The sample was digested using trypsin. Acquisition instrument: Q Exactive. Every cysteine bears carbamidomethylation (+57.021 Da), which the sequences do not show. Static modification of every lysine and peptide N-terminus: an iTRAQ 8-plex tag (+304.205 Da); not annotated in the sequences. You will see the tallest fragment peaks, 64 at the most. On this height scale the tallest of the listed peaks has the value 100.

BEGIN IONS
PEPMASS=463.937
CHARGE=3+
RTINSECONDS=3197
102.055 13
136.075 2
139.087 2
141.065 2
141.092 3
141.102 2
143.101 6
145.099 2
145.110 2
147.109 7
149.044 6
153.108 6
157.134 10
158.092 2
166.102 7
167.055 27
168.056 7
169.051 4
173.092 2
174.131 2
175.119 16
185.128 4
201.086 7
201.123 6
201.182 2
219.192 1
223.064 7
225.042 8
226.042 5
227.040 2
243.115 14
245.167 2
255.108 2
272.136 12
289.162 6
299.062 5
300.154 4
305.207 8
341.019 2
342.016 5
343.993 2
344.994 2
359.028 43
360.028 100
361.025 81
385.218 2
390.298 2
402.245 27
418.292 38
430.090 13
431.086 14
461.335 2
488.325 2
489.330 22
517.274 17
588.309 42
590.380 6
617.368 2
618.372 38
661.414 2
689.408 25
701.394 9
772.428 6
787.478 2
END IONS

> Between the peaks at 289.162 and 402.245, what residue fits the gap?
Observed difference: 113.083. Matching residue: leucine or isoleucine (L/I). Residue mass: 113.084.

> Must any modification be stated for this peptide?
No.

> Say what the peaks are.
y1 +R (175.119), y2 +N (289.162), y3 +L (402.245), y6 +ADL (701.394), y7 +A (772.428), b1 +L (418.292), b2 +A (489.330), b3 +E (618.372), b4 +A (689.408), y1-NH3 (158.092), y2-NH3 (272.136), y3-NH3 (385.218), a1 (390.298), a2 (461.335), a3 (590.380), a4 (661.414), internal-ADL (300.154), imm. E (102.055)

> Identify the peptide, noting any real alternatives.
LAEAADLLNR 0.98

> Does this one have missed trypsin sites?
None were missed.

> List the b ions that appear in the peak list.
b1, b2, b3 and b4.

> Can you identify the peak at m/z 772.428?
mz=772.428; ion=y7; description=the last 7 residues (AADLLNR), charge 1+

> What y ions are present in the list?
y1, y2, y3, y6 and y7.